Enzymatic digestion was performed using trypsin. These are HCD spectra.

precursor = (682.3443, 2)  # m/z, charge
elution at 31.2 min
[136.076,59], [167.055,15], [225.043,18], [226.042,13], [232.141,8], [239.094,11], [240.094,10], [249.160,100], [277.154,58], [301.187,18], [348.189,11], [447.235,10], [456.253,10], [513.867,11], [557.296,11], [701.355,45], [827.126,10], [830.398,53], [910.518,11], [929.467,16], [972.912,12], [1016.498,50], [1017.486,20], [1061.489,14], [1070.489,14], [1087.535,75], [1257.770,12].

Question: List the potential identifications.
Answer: YIASVQ[Deamidated]GSTPSPR
Certainty: confident, 99%
Other contenders: n/a

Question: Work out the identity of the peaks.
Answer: 136.076 (immonium Y); 249.160 (a2); 277.154 (b2); 348.189 (b3); 456.253 (y4); 701.355 (y7); 830.398 (y8); 929.467 (y9); 1016.498 (y10); 1087.535 (y11)

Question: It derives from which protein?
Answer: E3 SUMO-protein ligase RanBP2 (RANBP2, P49792), residues 11 to 23.

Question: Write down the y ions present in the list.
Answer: y4, y7, y8, y9, y10 and y11.

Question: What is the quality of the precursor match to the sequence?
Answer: The error is -2.9 ppm relative to the theoretical m/z of 682.3462.